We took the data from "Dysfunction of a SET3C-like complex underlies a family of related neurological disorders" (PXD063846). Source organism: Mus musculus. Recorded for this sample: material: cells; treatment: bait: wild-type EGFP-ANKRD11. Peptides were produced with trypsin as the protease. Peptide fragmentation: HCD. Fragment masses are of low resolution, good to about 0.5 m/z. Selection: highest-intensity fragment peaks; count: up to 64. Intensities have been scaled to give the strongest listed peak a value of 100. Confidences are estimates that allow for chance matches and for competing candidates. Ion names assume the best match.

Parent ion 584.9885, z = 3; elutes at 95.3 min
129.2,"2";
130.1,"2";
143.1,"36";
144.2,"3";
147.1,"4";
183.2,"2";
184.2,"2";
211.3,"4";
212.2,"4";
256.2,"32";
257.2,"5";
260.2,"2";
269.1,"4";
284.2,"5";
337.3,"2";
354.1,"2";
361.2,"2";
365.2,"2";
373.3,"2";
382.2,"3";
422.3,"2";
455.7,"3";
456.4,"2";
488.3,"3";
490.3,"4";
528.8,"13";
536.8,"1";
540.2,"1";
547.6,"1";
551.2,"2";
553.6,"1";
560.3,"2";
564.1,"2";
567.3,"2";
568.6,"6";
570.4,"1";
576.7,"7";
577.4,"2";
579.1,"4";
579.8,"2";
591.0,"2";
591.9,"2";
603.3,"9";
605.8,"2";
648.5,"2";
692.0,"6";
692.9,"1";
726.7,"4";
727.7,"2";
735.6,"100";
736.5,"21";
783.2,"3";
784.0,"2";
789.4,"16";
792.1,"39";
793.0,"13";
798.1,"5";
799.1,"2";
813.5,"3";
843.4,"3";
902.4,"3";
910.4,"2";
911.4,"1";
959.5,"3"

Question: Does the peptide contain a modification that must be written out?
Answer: Yes, this peptide carries carbamidomethylation on the N-terminus.

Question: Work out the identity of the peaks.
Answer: y1 +K at 147.1, y2 +I at 260.2, y3 +L at 373.3, y4 +D at 488.3, y5 +D at 603.3, y7 +PI at 813.5, y8 +P at 910.4, y10^2+ +RN at 591.0, y11^2+ +D at 648.5, y12^2+ +S at 692.0, y13^2+ +S at 735.6, y14^2+ +L at 792.1, b2 +[+57.0215]-LL at 284.2, b7 at 843.4, y1-H2O at 129.2, a1 at 143.1, a2 at 256.2, prec-H2O^3+ at 579.1, y8 iso1 at 911.4

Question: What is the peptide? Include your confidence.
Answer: [+57.0215]-LLSSDRNPPIDDLIK
Match probability: 0.90

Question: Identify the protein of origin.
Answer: Importin subunit alpha-3 (Kpna4, O35343), residues 98 to 112; it is shared, with other genes numbering 1.

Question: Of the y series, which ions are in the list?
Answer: y1, y2, y3, y4, y5, y7, y8, y10, y11, y12, y13 and y14.

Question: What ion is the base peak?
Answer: Peak m/z 735.6 -> y13^2+: the last 13 residues (SSDRNPPIDDLIK), charge 2+.

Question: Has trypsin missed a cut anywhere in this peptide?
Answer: The chain stayed uncut after R6, which makes 1.